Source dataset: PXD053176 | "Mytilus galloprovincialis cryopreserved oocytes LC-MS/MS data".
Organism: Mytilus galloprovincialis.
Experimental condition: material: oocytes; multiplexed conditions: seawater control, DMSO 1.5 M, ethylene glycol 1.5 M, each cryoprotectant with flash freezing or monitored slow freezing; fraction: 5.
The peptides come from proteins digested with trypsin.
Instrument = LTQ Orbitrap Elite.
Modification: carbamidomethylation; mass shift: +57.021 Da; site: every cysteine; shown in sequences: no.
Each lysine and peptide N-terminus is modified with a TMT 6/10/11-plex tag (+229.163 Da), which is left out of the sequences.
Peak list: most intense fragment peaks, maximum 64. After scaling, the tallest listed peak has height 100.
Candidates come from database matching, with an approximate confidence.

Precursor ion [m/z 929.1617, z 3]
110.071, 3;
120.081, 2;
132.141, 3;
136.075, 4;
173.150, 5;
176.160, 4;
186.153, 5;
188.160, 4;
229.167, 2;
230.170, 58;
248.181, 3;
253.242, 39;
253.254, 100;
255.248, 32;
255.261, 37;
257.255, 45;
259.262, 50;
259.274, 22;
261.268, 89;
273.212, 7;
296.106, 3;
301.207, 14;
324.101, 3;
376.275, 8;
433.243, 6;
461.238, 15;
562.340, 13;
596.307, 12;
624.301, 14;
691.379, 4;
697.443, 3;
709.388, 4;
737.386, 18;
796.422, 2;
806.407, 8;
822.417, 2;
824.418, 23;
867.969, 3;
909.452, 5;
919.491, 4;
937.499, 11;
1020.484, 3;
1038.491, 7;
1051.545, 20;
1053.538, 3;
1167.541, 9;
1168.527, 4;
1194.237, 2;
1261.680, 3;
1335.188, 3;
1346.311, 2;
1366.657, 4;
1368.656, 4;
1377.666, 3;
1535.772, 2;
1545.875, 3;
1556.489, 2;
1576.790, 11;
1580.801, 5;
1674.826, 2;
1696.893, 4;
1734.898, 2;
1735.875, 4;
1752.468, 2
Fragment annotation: 376.275 = y1, 562.340 = y3, 691.379 = y4, 822.417 = y5, 909.452 = y6, 1038.491 = y7, 1167.541 = y8, 867.969 = y11²⁺, 301.207 = b1, 461.238 = b2, 624.301 = b3, 737.386 = b4, 824.418 = b5, 937.499 = b6, 1051.545 = b7, 1261.680 = b9, 1020.484 = y7-H2O, 806.407 = b5-H2O, 919.491 = b6-H2O, 273.212 = a1, 433.243 = a2, 596.307 = a3, 709.388 = a4, 796.422 = a5, 697.443 = internal-PLKE, 136.075 = imm(Y), 230.170 = intact tag
Plausible peptides:
#1 ACYLSLNPLKEESMEGEK [99%]
Mods: only the fixed ones | Calculated mass: 2784.4646 Da | Mass error: -0.5 ppm | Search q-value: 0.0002 | From protein: Centractin (MGAL_10B091562, A0A8B6FXI7) | Residues: 221-238